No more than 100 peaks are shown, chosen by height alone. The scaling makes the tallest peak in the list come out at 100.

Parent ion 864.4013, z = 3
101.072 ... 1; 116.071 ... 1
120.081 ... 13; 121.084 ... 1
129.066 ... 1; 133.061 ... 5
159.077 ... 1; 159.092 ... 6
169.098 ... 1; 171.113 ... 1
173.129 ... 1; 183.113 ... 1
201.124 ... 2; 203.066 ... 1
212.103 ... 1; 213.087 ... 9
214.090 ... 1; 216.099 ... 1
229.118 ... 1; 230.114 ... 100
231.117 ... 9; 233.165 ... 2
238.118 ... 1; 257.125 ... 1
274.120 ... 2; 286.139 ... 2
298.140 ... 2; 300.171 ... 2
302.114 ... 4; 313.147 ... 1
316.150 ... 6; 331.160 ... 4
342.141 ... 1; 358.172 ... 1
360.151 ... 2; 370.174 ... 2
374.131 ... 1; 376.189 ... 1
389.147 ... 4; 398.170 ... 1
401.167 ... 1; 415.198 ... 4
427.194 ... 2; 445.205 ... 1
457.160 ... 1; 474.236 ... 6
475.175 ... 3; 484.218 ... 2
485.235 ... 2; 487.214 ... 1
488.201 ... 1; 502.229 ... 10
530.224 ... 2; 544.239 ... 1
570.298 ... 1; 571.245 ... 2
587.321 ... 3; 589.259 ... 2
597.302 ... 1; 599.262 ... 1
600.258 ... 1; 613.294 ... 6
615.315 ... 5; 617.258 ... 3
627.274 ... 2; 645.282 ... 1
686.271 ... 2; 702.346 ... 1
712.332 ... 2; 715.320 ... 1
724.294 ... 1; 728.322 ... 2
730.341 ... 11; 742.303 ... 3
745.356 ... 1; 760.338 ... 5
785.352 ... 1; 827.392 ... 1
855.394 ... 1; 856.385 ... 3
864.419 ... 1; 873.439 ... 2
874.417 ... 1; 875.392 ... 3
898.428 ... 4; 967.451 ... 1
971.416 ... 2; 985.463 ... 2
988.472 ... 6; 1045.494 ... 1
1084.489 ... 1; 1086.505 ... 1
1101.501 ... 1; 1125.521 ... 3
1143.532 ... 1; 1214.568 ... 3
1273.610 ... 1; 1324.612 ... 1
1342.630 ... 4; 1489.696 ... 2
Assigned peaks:
988.472 → y20^2
203.066 → b2 +SD
316.150 → b3 +L
1101.501 → b22^2
300.171 → y6-H2O^2
1342.630 → y14-H2O
298.140 → b3-H2O
599.262 → b6-NH3
101.072 → immonium Q
Peptide: SDLGKDASREGDDGDQALGSVQGSAR - 60%; alternatively something unlisted - 40%
Neutral mass: 2590.182 Da

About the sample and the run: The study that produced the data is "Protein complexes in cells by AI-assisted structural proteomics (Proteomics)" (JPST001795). The sample was obtained from Bacillus subtilis subsp. subtilis str. 168. The sample: strain: 168. The protein sample was treated with trypsin for digestion. MS/MS acquired on Q Exactive.